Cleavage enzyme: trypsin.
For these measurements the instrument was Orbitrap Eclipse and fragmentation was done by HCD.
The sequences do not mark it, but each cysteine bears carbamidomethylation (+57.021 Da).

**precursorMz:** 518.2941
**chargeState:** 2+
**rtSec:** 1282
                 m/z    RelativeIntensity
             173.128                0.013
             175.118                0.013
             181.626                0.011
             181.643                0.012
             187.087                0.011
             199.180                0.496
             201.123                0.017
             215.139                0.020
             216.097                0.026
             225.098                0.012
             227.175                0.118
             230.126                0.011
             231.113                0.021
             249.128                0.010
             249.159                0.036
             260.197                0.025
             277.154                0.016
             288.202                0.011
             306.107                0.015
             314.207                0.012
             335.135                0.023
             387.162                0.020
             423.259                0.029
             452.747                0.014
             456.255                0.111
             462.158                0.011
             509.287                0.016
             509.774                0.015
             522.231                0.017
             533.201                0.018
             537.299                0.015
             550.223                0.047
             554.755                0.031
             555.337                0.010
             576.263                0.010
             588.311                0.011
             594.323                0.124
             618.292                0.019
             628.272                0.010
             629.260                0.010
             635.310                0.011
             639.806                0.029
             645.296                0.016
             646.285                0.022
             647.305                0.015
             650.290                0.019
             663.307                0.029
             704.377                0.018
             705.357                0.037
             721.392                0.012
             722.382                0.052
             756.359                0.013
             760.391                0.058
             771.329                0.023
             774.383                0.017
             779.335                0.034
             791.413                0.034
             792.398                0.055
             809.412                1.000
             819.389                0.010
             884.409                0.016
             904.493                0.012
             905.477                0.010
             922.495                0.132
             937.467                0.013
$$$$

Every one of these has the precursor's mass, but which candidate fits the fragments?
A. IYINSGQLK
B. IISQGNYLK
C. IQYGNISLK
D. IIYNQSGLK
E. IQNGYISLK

Answer: B (IISQGNYLK). Matched b and y ions per candidate: 3 for A, 9 for B, 2 for C, 4 for D and 2 for E.

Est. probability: 99%
Peak annotations:
mz,ion
260.197,y2+
423.259,y3+
537.299,y4+
594.323,y5+
722.382,y6+
809.412,y7+
922.495,y8+
227.175,b2+
314.207,b3+
705.357,y6-NH3+
904.493,y8-H2O+
905.477,y8-NH3+
452.747,y8-H2O++
199.180,a2+
509.287,prec-H2O++
173.128,internal-IS-CO
201.123,internal-IS
216.097,internal-SQ
249.159,internal-YL-CO
277.154,internal-YL
335.135,internal-GNY
387.162,internal-SQGN